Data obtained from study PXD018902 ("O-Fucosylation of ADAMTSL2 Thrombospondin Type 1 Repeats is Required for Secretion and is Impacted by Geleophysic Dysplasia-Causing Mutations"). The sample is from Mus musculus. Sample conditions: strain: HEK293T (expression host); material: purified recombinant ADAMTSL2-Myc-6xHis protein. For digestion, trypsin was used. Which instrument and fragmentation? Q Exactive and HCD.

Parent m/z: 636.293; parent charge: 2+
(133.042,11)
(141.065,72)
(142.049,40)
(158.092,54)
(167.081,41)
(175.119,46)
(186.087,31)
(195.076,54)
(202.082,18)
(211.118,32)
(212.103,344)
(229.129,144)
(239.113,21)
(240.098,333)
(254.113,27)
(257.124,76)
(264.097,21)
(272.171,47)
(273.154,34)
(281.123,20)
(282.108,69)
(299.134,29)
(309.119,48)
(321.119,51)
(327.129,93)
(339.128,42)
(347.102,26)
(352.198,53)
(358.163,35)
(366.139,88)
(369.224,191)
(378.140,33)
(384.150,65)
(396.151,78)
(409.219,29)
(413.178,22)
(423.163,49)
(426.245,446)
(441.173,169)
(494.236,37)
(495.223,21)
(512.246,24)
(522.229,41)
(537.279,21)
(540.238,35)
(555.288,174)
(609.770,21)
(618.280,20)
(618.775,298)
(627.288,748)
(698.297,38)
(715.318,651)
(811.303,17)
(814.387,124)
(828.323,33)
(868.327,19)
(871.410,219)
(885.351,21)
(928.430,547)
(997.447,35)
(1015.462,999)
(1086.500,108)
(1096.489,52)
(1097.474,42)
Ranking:
1. [+57.0215]-QASGGVC[+57.0215]EGPPR (0.65)
Precursor neutral mass: 1270.571 Da
Assigned peaks:
m/z 175.119: y1
m/z 272.171: y2
m/z 369.224: y3
m/z 426.245: y4
m/z 555.288: y5
m/z 715.318: y6
m/z 358.163: y6++
m/z 814.387: y7
m/z 871.410: y8
m/z 928.430: y9
m/z 1015.462: y10
m/z 1086.500: y11
m/z 186.087: b1
m/z 257.124: b2
m/z 1097.474: b11
m/z 352.198: y3-NH3
m/z 409.219: y4-NH3
m/z 537.279: y5-H2O
m/z 698.297: y6-NH3
m/z 997.447: y10-H2O
m/z 239.113: b2-H2O
m/z 240.098: b2-NH3
m/z 327.129: b3-NH3
m/z 384.150: b4-NH3
m/z 441.173: b5-NH3
m/z 540.238: b6-NH3
m/z 828.323: b8-H2O
m/z 885.351: b9-H2O
m/z 158.092: a1
m/z 229.129: a2
m/z 627.288: precursor-H2O++
m/z 202.082: int. SGG
m/z 347.102: int. C[+57.0215]EG
m/z 133.042: imm. C(cam)